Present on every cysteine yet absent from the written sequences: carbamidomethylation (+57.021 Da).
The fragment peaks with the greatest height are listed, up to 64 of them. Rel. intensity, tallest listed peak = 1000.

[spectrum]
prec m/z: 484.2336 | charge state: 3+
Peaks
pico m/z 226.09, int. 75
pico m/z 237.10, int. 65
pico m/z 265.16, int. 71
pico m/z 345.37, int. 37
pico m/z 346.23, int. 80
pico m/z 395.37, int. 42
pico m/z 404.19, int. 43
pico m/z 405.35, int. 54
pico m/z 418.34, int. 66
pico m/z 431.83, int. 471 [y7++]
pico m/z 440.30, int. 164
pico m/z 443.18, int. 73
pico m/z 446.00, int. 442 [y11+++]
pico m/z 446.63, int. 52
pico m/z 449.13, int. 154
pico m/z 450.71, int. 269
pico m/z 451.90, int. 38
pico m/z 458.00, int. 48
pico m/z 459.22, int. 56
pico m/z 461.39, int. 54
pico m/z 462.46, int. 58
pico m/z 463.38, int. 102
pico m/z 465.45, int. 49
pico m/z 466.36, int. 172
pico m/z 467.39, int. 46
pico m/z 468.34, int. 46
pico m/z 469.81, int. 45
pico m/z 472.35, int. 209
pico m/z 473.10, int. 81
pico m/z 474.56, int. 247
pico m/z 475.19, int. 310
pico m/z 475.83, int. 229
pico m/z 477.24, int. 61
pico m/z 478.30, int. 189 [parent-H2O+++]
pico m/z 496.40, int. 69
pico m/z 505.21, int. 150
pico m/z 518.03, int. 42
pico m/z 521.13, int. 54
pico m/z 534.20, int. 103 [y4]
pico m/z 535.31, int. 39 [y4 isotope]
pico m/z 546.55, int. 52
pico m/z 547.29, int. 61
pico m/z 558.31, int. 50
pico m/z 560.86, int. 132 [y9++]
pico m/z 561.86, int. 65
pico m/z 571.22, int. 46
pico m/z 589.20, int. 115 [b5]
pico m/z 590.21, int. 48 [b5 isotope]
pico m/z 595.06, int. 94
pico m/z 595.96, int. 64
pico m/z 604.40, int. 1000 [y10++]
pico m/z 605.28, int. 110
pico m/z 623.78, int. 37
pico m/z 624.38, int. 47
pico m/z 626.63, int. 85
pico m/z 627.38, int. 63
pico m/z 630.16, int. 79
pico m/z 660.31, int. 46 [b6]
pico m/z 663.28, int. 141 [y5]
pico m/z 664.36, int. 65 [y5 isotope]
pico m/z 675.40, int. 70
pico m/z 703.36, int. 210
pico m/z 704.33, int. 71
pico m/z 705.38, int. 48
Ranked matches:
1. DKSEEAKEEVMR: high
Chemical formula: C58H99N17O24S
Calculated mass: 1449.6770 Da
Mass error: +1.4 ppm
Backbone bonds with an ion: 7 of 11
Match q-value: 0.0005
Species: Magallana gigas
Precursor neutral mass: 1449.679 Da

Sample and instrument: Biological source: Magallana gigas. Sample conditions: material: gill mitochondria; extract: phosphoprotein-enriched mitochondrial proteins. The peptides result from digestion with trypsin. Low-resolution MS/MS; allow 0.5 m/z on fragment masses.